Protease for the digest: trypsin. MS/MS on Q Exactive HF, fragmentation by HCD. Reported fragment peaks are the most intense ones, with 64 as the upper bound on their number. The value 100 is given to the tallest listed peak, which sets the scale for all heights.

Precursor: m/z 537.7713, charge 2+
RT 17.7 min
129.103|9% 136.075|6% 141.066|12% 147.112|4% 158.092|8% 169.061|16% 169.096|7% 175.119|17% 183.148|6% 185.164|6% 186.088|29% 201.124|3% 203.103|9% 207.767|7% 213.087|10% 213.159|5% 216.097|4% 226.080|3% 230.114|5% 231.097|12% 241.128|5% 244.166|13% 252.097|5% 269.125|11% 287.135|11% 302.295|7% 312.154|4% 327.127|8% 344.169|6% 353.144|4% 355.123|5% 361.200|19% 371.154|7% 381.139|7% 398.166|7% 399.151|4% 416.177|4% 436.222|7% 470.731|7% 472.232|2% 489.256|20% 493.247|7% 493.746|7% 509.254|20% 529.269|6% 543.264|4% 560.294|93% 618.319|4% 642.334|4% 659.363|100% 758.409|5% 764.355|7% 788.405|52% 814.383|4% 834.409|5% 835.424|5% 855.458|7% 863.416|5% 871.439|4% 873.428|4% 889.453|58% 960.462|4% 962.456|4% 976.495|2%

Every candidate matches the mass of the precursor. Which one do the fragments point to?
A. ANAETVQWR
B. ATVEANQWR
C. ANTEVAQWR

Best fit: C
The number of matched b and y ions is 5 for A, 4 for B and 10 for C.

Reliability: 0.99
Assigned peaks: y_1 at 175.119; y_2 at 361.200; y_3 at 489.256; y_4 at 560.294; y_5 at 659.363; y_6 at 788.405; y_7 at 889.453; b_2 at 186.088; b_3 at 287.135; b_4 at 416.177; y_2-17 at 344.169; y_3-17 at 472.232; y_4-17 at 543.264; y_5-17 at 642.334; y_7-18 at 871.439; y_7-18^2 at 436.222; y_8-18^2 at 493.247; b_2-17 at 169.061; b_3-18 at 269.125; b_4-18 at 398.166; b_4-17 at 399.151; a_2 at 158.092; int. TE-28 at 203.103; int. TE-18 at 213.087; int. NT at 216.097; int. TE at 231.097; y_8-18^2 isotope at 493.746